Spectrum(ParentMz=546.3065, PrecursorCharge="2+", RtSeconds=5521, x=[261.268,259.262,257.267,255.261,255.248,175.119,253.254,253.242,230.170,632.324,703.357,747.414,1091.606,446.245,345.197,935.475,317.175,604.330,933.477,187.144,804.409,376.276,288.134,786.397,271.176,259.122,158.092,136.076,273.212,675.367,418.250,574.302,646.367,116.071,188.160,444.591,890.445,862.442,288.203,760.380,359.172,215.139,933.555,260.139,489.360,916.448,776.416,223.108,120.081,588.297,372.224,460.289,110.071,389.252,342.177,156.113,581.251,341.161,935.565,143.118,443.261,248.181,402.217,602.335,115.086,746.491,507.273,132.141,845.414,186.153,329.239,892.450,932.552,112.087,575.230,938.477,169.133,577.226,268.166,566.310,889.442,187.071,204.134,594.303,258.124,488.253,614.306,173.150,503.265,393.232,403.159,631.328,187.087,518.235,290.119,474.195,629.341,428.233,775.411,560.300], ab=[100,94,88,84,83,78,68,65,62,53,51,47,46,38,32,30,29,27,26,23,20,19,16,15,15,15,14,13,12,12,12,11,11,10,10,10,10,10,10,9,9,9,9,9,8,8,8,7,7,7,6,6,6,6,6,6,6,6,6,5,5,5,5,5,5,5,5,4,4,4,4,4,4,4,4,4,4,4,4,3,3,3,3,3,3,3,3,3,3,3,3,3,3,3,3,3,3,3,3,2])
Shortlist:
1. [TMT6plex]-DTWATIR, probability 99%
Elemental formula: C46[13C]4H79N12[15N]O14 | Calculated monoisotopic mass: 1090.5974 Da | Share of listed intensity explained: 36% | Cleavages seen: 6 of 6 | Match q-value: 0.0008 | From protein: Carnitine O-palmitoyltransferase 2 (MGAL_10B052332, A0A8B6EIF1) | Protein positions: 309-315 | Organism: Mytilus galloprovincialis | Precursor neutral mass: 1090.598 Da
Interpreted peaks: 112.087: R-NH3 immonium, 158.092: y(1)-NH3+, 175.119: y(1)+, 230.170: cleaved tag, 271.176: y(2)-NH3+, 288.203: y(2)+, 341.161: TWA-H2O internal, 345.197: b(1)+, 359.172: TWA internal, 372.224: y(3)-NH3+, 389.252: y(3)+, 418.250: a(2)+, 428.233: b(2)-H2O+, 443.261: y(4)-NH3+, 446.245: b(2)+, 460.289: y(4)+, 604.330: a(3)+, 629.341: y(5)-NH3+, 632.324: b(3)+, 646.367: y(5)+, 675.367: a(4)+, 703.357: b(4)+, 747.414: y(6)+, 776.416: a(5)+, 786.397: b(5)-H2O+, 804.409: b(5)+, 1091.606: precursor+

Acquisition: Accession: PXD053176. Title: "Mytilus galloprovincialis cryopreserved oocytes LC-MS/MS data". Biological source: Mytilus galloprovincialis. Sample conditions: material: oocytes; multiplexed conditions: seawater control, DMSO 1.5 M, ethylene glycol 1.5 M, each cryoprotectant with flash freezing or monitored slow freezing; fraction: 4. Digested with trypsin. Instrument = LTQ Orbitrap Elite.